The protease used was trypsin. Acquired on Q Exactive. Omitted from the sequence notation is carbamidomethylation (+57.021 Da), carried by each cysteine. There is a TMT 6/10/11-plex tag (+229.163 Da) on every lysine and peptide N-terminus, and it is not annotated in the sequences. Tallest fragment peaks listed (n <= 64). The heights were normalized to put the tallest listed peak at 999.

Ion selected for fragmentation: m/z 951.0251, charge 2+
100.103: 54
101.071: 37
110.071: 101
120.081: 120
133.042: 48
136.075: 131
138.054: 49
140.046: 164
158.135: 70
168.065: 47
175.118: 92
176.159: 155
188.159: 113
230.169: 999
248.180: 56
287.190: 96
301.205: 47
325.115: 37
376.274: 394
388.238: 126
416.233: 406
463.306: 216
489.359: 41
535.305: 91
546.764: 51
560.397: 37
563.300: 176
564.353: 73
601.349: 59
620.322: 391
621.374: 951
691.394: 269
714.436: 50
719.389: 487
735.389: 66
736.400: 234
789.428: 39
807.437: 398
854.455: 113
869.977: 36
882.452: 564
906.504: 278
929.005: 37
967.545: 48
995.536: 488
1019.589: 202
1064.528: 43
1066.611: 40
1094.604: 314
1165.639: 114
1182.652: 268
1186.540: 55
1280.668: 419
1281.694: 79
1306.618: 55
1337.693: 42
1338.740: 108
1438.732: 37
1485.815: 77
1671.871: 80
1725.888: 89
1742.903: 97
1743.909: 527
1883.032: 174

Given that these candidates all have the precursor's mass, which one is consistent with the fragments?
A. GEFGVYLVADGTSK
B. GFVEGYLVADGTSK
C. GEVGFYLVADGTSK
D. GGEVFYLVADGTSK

A: GEFGVYLVADGTSK.

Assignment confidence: 0.99
Fragment assignments: immonium F (120.08); immonium Y (136.08); tag ion (230.17); b1 (287.19); y1 (376.27); a2 (388.24); b2 (416.23); y2 (463.31); a3 (535.31); b3 (563.30); y3 (564.35); b4 (620.32); y4 (621.37); a5 (691.39); b5 (719.39); y5 (736.40); y6-H2O (789.43); y6 (807.44); a6 (854.46); b6 (882.45); y7 (906.50); a7 (967.55); b7 (995.54); y8 (1019.59); a8 (1066.61); b8 (1094.60); b9 (1165.64); y9 (1182.65); b10 (1280.67); b11 (1337.69); y11 (1338.74); b12 (1438.73); y12 (1485.82)